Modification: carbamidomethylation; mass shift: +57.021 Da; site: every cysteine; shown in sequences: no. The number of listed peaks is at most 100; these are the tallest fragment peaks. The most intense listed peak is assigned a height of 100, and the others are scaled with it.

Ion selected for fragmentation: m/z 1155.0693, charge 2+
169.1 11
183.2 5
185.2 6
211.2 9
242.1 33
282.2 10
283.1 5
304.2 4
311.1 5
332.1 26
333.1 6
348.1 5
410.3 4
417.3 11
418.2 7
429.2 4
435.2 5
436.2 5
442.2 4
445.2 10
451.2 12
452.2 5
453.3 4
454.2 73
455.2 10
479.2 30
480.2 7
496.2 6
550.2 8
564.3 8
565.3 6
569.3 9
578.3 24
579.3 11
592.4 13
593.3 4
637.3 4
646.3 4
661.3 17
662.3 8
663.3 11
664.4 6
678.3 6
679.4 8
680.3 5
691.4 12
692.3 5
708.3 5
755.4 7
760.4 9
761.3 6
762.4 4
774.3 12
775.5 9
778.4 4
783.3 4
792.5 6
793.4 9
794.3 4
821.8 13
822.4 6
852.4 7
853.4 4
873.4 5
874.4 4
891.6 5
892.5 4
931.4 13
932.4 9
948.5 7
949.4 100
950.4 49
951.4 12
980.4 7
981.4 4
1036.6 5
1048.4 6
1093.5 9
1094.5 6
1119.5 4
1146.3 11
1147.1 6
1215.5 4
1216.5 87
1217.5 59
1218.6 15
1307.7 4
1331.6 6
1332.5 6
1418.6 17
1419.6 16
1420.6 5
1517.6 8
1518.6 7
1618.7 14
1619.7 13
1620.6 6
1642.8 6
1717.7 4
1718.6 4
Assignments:
185.2,y1 +R(+10)
242.1,y2 +G
454.2,y4 +PD
569.3,y5 +D
755.4,y7 +GE
852.4,y8 +P
949.4,y9 +P
1048.4,y10 +V
1119.5,y11 +A
1216.5,y12 +P
1331.6,y13 +D
1418.6,y14 +S
1517.6,y15 +V
1618.7,y16 +T
211.2,b2 +IP
282.2,b3 +A
445.2,b4 +Y
592.4,b5 +F
691.4,b6 +V
792.5,b7 +T
891.6,b8 +V
1093.5,b10 +SD
931.4,y9-H2O
774.3,b7-H2O
873.4,b8-H2O
183.2,a2
417.3,a4
564.3,a5
663.3,a6
1146.3,p-H2O^2+
455.2,y4 13C
593.3,b5 13C
692.3,b6 13C
853.4,y8 13C
950.4,y9 13C
1094.5,b10 13C
1217.5,y12 13C
1419.6,y14 13C
1518.6,y15 13C
1619.7,y16 13C
Top hit: IPAYFVTVSDPAVPPGEDPDGR(+10), 0.99
Error: -0.5 ppm | Bonds covered: 18 of 21 | Protein: Valine--tRNA ligase (VARS1, P26640) | Organism: Homo sapiens | Observed mass: 2308.124 Da

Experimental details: Taxon: Homo sapiens. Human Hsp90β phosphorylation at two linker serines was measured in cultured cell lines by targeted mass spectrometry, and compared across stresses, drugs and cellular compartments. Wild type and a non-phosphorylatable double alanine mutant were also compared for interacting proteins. MS/MS acquired on Orbitrap Fusion. The fragment scans are low resolution (about ±0.5 m/z).